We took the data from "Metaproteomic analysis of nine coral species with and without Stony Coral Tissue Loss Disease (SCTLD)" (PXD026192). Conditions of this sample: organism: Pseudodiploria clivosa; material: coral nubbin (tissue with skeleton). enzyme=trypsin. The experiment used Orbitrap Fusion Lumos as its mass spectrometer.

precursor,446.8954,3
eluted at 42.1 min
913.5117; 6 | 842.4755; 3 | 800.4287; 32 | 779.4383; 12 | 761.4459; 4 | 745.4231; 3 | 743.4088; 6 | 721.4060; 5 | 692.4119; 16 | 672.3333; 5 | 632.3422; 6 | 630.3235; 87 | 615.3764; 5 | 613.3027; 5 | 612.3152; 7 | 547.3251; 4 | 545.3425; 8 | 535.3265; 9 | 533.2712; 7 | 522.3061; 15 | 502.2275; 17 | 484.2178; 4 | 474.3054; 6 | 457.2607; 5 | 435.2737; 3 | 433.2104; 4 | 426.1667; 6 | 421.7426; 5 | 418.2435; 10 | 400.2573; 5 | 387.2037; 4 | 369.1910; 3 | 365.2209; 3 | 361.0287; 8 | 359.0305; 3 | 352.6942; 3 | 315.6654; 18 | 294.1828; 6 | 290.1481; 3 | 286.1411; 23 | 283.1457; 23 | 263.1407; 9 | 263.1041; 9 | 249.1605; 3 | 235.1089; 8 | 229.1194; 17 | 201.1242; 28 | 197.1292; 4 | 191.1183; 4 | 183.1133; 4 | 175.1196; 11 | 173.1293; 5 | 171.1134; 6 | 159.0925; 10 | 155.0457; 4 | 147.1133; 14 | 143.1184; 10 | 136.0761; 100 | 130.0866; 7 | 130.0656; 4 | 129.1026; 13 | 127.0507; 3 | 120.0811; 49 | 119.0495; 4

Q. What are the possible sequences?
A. YFDLGLPN(+0.98)RDK [99%]

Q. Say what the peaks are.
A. 120.0811 imm(F), 129.1026 y1-18, 130.0866 y1-17, 136.0761 imm(Y), 143.1184 internal LG-28, 147.1133 y1, 171.1134 internal LG, 201.1242 internal DL-28, 229.1194 internal DL, 235.1089 internal FD-28, 263.1041 internal FD, 283.1457 a2, 286.1411 internal DLG, 315.6654 y5^2, 369.1910 internal PN(+0.98)R, 418.2435 y3, 426.1667 b3, 433.2104 internal FDLG, 457.2607 y8^2, 484.2178 internal PN(+0.98)RD, 533.2712 y4, 612.3152 y5-18, 613.3027 y5-17, 630.3235 y5, 743.4088 y6, 800.4287 y7, 913.5117 y8